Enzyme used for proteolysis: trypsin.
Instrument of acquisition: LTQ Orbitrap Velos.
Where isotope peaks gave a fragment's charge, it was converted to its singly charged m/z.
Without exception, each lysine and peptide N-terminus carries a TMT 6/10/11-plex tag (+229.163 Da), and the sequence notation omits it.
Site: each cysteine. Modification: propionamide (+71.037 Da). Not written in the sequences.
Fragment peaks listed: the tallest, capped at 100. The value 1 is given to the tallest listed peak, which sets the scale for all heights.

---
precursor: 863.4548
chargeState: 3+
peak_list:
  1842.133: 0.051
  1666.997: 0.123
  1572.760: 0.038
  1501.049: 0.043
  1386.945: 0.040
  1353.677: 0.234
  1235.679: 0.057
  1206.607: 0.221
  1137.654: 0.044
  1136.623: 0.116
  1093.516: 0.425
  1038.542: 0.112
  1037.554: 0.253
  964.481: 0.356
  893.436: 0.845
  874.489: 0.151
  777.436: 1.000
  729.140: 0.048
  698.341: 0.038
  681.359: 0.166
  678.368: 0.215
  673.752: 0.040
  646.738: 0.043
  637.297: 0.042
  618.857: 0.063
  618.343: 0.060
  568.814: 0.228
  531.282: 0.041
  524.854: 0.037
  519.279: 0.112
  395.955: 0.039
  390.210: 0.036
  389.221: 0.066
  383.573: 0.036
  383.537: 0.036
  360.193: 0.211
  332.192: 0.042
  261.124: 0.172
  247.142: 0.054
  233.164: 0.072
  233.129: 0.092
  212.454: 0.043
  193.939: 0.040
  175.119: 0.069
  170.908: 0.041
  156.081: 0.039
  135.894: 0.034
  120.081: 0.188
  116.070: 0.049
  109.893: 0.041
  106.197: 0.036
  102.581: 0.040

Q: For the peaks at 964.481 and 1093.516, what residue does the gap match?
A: The residue matching the gap of 129.035 is glutamate (E), residue mass 129.043.

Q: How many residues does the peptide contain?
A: 20 residues in total.

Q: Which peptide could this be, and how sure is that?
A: TAEFVPYVVFIEAPDYETLR
Conf.: 0.99

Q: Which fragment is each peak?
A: 175.12 (y1); 681.36 (y5); 893.44 (y7); 964.48 (y8); 1093.52 (y9); 1206.61 (y10); 1353.68 (y11); 678.37 (b4); 777.44 (b5); 874.49 (b6); 1037.55 (b7); 1136.62 (b8); 1235.68 (b9); 233.13 (internal PY-CO); 247.14 (internal FV); 261.12 (internal PY); 360.19 (internal VPY); 120.08 (immonium F)

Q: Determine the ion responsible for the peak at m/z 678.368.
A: The identity of the m/z 678.368 peak is b4: the first 4 residues (TAEF), charge 1+.